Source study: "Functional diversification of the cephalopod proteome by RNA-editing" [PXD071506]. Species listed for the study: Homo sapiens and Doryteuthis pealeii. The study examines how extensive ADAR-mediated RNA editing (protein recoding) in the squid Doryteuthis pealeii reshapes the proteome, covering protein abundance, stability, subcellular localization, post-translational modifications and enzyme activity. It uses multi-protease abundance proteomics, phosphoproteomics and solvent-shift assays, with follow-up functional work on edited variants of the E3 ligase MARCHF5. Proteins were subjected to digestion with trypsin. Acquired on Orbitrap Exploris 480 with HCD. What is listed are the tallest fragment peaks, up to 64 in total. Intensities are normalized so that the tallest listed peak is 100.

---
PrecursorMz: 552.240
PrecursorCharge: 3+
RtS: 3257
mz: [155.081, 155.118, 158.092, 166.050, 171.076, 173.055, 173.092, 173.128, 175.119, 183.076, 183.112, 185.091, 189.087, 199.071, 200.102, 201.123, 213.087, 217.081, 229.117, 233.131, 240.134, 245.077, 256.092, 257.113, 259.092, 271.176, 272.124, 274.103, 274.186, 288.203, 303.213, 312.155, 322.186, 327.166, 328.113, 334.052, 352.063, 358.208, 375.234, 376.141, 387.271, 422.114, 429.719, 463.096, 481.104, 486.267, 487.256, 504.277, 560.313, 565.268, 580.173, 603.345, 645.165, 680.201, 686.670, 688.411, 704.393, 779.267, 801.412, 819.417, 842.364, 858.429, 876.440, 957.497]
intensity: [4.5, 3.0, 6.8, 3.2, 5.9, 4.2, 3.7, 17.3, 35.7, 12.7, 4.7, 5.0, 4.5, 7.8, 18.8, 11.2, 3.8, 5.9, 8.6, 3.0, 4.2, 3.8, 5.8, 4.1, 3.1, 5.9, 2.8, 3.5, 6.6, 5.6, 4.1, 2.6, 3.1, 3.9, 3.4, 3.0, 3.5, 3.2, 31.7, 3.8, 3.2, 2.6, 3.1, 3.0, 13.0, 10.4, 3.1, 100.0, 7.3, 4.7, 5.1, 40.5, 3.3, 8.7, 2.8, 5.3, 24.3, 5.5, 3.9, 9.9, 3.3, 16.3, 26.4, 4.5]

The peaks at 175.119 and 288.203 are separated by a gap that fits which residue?
The distance between the peaks is 113.084, which fits the residue mass of leucine or isoleucine (L/I), 113.084.

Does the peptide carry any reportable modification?
Yes, it has cysteinylation on C3.

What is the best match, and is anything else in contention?
AQC(cys)EEVGDTVESLR [fairly confident, 90%]

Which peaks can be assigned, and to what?
158.092: y1-NH3
173.055: internal-GD
173.128: internal-TV-CO
175.119: y1
183.076: b2-NH3
183.112: internal-TV-H2O
189.087: internal-DT-CO
199.071: internal-DT-H2O
200.102: b2
201.123: internal-TV
217.081: internal-DT
229.117: internal-EV
256.092: internal-GDT-H2O
259.092: internal-EE
271.176: y2-NH3
272.124: internal-VGD
274.103: internal-GDT
288.203: y2
334.052: internal-C(cys)E-H2O
352.063: internal-C(cys)E
358.208: y3-NH3
375.234: y3
422.114: b3
429.719: y8-H2O²⁺
463.096: internal-C(cys)EE-H2O
481.104: internal-C(cys)EE
486.267: y4-H2O
504.277: y4
580.173: internal-C(cys)EEV
603.345: y5
680.201: b5
704.393: y6
779.267: b6
801.412: y7-H2O
819.417: y7
858.429: y8-H2O
876.440: y8
957.497: y9-H2O

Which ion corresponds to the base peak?
It is y4 at m/z 504.277: the last 4 residues (ESLR), charge 1+.

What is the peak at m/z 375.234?
m/z 375.234 is identified as y3, representing the last 3 residues (SLR), charge 1+.

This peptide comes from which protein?
Myosin heavy chain isoform C (MYH, G4V4Y8, Doryteuthis pealeii), residues 1486 to 1499.